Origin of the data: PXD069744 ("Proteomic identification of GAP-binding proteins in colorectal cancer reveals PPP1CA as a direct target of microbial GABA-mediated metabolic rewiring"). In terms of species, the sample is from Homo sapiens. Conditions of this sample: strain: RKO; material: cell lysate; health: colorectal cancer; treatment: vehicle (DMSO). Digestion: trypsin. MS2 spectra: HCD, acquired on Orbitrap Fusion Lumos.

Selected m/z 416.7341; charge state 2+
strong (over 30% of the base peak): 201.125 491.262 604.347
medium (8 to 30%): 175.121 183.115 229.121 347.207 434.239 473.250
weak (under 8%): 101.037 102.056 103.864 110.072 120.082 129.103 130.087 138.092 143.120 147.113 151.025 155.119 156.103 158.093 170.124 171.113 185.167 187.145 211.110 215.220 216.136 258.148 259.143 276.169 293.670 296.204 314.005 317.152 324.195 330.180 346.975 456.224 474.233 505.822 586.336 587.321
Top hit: EVLGSATR
Conf.: 0.99
Alternative assignments: -
PTMs: none
Elemental formula: C34H61N11O13
Theoretical neutral mass: 831.4450 Da
Matched intensity: 81%
Cleavages seen: 6 of 7
Species: Homo sapiens
Observed mass: 831.454 Da
Residues the ladder does not order: E1-V2
Explained peaks:
y1+	175.121
y2+	276.169
y3+	347.207
y4+	434.239
y5+	491.262
y6+	604.347
b2+	229.121
y1-NH3+	158.093
y2-NH3+	259.143
y3-NH3+	330.180
y5-H2O+	473.250
y5-NH3+	474.233
y6-H2O+	586.336
y6-NH3+	587.321
y6-H2O++	293.670
b2-H2O+	211.110
b3-H2O+	324.195
a1+	102.056
a2+	201.125
int. LG-CO	143.120
int. LG	171.113
int. LGS	258.148